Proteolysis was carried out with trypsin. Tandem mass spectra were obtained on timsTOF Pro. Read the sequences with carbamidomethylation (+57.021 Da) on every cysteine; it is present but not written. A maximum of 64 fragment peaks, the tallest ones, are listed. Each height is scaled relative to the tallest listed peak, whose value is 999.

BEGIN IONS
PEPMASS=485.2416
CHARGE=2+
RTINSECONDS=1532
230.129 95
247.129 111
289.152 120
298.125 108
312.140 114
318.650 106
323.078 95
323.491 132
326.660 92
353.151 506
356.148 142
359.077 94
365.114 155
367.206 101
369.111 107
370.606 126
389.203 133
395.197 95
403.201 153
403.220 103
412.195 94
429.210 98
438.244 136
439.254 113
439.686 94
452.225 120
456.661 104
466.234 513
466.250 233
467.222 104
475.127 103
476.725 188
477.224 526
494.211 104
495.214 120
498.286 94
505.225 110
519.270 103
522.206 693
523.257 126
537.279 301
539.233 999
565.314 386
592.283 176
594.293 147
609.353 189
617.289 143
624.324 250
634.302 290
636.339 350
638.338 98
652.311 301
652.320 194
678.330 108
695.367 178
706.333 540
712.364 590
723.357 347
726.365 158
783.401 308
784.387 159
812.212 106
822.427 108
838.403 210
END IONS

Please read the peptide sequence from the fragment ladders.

The precursor's neutral mass is 968.469 Da, given m/z 485.2416 and charge 2+.

y series, read from the C-terminus, beginning at water plus a proton (19.018):
y2 247.129: +228.111 = a gap, perhaps D + L/I, or E + V, or M + P
y 712.364: +465.235 = an unassigned stretch
y 783.401: +71.037 = A
The gap from the last y ion to the whole peptide (MH+) is 186.07, which corresponds to W

b-ion ladder, read starting at the N-terminus, from a single proton (1.007):
b 539.233: +538.226 = an unassigned stretch
b 652.320: +113.087 = L/I
b 723.357: +71.037 = A
b 822.427: +99.070 = V
Going from the last b ion to the whole peptide (MH+ minus water): 129.04 = E

Across the two ladders, b 539.233 to the complement of y 712.364: 281.11 = an unassigned stretch

That gives WA(281.11 Da)LAVE; these steps do not settle the rest. Any L could be I.

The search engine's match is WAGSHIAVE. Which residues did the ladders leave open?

281.11 Da is GSH, whose residues add up to 281.112.
Total: 968.472 Da calculated, 968.469 Da from the precursor.

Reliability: 99%
Identified fragments:
539.233  b5
712.364  y7
723.357  b7
783.401  y8
634.302  b6-H2O
624.324  a6
652.320  b6
476.725  precursor-NH3^2+
695.367  a7
247.129  y2
822.427  b8
230.129  a2
326.660  b6^2+